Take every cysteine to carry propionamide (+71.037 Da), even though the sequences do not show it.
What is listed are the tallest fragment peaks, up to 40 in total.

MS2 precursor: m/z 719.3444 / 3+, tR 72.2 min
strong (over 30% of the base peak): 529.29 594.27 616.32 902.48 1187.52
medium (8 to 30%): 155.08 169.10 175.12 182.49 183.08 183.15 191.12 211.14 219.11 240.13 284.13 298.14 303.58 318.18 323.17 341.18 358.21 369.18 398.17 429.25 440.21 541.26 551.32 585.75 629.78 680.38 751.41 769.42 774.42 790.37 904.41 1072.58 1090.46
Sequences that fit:
1. (ac)-SAPAATPIFAPGENCSPAWR - 99%
Modified residues: acetylation on the N-terminus; Formula: C96H142N26O29S; Theoretical neutral mass: 2155.0157 Da; Mass error: -2.0 ppm; Residues whose order the peaks leave open: S1-P3, P7-F9, G12-E13, P17-W19
Fragment annotation:
155.08 int. PG
169.10 int. AP
175.12 y1
183.08 b2-H2O
183.15 int. PI-CO
191.12 int. FA-CO
211.14 int. PI
219.11 int. FA
240.13 int. APA
284.13 int. PGE
298.14 b3
341.18 a4
358.21 int. PIF
369.18 b4
429.25 int. PIFA
440.21 b5
529.29 y4
541.26 b6
551.32 int. PAATPI
585.75 y10-NH3^2
594.27 y10^2
616.32 y5
629.78 y11^2
790.37 y6
904.41 y7
1090.46 y9
1187.52 y10

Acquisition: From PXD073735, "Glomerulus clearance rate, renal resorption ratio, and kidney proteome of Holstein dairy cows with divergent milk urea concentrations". Sample from Bos taurus. Sample conditions: strain: German Holstein; material: kidney cortex and medulla; medium: total mixed ration, 15% crude protein. Digestion: trypsin. Mass spectrometer: Q Exactive HF.